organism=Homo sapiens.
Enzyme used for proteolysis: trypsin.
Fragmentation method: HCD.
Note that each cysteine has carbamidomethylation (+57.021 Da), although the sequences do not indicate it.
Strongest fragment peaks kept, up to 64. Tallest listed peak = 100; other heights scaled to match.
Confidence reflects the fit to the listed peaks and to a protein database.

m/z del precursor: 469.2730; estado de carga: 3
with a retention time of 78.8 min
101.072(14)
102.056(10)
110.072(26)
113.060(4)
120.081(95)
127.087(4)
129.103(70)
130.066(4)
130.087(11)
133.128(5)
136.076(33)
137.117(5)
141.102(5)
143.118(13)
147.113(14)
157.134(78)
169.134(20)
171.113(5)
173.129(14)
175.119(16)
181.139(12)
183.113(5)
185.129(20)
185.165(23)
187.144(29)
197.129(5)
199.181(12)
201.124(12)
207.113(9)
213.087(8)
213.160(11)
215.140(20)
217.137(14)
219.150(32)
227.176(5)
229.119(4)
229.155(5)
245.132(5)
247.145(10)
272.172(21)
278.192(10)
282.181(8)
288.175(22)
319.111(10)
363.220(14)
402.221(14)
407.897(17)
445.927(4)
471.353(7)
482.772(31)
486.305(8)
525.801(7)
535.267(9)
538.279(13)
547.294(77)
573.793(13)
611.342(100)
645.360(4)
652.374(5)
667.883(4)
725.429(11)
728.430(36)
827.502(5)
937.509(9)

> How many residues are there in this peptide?
The peptide is 11 residues long.

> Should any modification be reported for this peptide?
No modifications to list.

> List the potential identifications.
* ALKELFEFRPR	very strong

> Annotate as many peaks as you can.
y1 (175.119) | y2 (272.172) | y4(2+) (288.175) | y7(2+) (482.772) | y8(2+) (547.294) | y9(2+) (611.342) | y9(3+) (407.897) | y10(2+) (667.883) | b2 (185.129) | a2 (157.134) | imm. E (102.056) | imm. F (120.081)